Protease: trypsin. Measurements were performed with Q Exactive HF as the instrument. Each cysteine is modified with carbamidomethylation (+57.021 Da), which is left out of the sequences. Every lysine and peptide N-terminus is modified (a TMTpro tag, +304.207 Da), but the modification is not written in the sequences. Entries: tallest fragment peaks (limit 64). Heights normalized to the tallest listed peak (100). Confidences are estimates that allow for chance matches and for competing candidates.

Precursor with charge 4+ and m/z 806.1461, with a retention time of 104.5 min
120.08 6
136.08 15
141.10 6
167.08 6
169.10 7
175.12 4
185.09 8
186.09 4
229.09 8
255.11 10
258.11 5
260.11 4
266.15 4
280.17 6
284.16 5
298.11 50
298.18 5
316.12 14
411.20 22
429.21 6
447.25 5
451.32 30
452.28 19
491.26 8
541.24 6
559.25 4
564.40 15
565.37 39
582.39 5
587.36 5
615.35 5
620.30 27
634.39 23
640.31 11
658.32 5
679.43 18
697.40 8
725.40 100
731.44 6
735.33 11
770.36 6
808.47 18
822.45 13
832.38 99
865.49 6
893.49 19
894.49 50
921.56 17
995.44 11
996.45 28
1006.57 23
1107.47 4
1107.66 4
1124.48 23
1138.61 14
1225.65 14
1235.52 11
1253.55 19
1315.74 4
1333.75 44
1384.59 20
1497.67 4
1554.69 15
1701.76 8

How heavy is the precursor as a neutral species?
3220.555 Da, calculated as (m/z − 1.00728) × 4.

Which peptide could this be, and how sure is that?
FLCPAIMSPSLFGLMQEYPDEQTSR - very high

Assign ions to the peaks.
{"120.08": "imm F", "136.08": "imm Y", "141.10": "internal PA-CO", "167.08": "internal SP-H2O", "169.10": "internal PA", "175.12": "y_1", "185.09": "internal SP", "258.11": "internal QE", "260.11": "internal MQ", "280.17": "internal PSL-H2O", "298.18": "internal PSL", "452.28": "b_1", "491.26": "y_4", "565.37": "b_2", "615.35": "internal PSLFGL", "620.30": "y_5", "697.40": "a_3", "725.40": "b_3", "735.33": "y_6", "822.45": "b_4", "832.38": "y_7", "865.49": "a_5", "893.49": "b_5", "995.44": "y_8", "1006.57": "b_6", "1124.48": "y_9", "1235.52": "y_10-NH3"}

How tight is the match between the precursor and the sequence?
We calculate m/z 806.1465, so the error is -0.5 ppm.

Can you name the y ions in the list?
y1, y4, y5, y6, y7, y8 and y9.

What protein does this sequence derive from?
Ras/Rap GTPase-activating protein SynGAP (Syngap1, Q9QUH6), residues 597 to 621.

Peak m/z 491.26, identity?
That's y_4 at m/z 491.26, in other words the last 4 residues (QTSR), charge 1+.